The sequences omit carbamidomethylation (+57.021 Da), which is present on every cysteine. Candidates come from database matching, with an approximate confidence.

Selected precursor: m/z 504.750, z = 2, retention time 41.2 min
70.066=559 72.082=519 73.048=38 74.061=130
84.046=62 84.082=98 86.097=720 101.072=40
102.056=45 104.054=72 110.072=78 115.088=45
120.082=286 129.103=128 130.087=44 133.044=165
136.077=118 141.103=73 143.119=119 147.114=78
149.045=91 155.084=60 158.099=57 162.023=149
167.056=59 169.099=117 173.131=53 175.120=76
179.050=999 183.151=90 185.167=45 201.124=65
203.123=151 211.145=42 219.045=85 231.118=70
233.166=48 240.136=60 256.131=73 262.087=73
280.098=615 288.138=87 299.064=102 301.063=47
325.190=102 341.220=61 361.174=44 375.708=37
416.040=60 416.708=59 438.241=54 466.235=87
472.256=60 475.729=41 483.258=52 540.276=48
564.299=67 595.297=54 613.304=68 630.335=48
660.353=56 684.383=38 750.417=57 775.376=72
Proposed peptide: TGPLNFVTC
Probability: 99%
Elemental formula: C44H69N11O14S
Calculated monoisotopic mass: 1007.4746 Da
Matched intensity: 62%
Taxon: Homo sapiens
Observed mass: 1007.485 Da
Termini: one end was not made by the enzyme
Stretches of unproven order: T1-P3, L4-N5
Marked peaks:
  70.066 immonium P
  72.082 immonium V
  74.061 a1
  86.097 immonium L/I
  120.082 immonium F
  133.044 immonium C(cam)
  155.084 internal GP
  173.131 internal VT-CO
  179.050 y1
  183.151 internal PL-CO
  201.124 internal VT
  211.145 internal PL
  256.131 b3
  262.087 y2-H2O
  280.098 y2
  325.190 internal PLN
  466.235 b5-NH3
  472.256 internal PLNF
  483.258 b5
  613.304 b6-NH3
  630.335 b6

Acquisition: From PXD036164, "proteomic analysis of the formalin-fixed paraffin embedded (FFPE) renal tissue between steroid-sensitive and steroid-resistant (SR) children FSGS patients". Organism of origin: Homo sapiens. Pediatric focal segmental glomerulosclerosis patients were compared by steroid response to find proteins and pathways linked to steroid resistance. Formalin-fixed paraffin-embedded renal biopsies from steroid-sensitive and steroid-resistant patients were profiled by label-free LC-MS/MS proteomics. Recorded for this sample: material: kidney biopsy, formalin-fixed paraffin-embedded; clinical group: focal segmental glomerulosclerosis (children). Protease for the digest: trypsin. The measurements used Q Exactive HF as the mass spectrometer and HCD for fragmentation.